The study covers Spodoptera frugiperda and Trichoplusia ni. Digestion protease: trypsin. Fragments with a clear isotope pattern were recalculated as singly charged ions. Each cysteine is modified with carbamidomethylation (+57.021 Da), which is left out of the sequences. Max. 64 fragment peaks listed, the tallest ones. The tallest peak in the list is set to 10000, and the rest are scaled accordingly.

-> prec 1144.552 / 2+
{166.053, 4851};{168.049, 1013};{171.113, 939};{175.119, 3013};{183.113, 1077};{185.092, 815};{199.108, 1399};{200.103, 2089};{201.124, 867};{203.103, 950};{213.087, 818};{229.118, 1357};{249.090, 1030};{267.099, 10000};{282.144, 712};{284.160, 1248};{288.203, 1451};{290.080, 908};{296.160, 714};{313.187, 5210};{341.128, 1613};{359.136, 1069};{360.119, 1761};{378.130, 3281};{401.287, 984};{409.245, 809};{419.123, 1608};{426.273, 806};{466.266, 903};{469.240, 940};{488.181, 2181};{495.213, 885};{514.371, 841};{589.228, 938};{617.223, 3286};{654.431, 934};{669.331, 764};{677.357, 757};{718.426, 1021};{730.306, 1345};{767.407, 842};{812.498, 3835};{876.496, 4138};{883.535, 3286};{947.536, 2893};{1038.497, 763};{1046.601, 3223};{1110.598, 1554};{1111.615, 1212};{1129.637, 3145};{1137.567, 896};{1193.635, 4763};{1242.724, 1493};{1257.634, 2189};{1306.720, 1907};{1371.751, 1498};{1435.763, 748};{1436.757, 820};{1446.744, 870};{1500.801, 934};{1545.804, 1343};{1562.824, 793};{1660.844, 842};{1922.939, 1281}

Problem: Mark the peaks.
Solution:
175.119: y1
183.113: b2-H2O
201.124: b2
284.160: b3-H2O
288.203: y2
401.287: y3
514.371: y4
654.431: y6-CH4SO
718.426: y6
812.498: y8-CH4SO
876.496: y8
883.535: y9-CH4SO
947.536: y9
1046.601: y10-CH4SO
1110.598: y10
1193.635: y11-CH4SO
1257.634: y11
1306.720: y12-CH4SO
1435.763: y13-CH4SO
1436.757: y13-CH4SO iso1
1922.939: y17-CH4SO

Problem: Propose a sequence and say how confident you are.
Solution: ISTPTCEEIM(+15.99)YAGTGM(+15.99)LLLR (99%)

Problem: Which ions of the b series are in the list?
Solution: b2.

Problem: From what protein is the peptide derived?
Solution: Coatomer subunit alpha (LOC118270806, A0A9R0DV21, Spodoptera frugiperda), residues 454 to 473 (not unique: other genes encoding it, 2).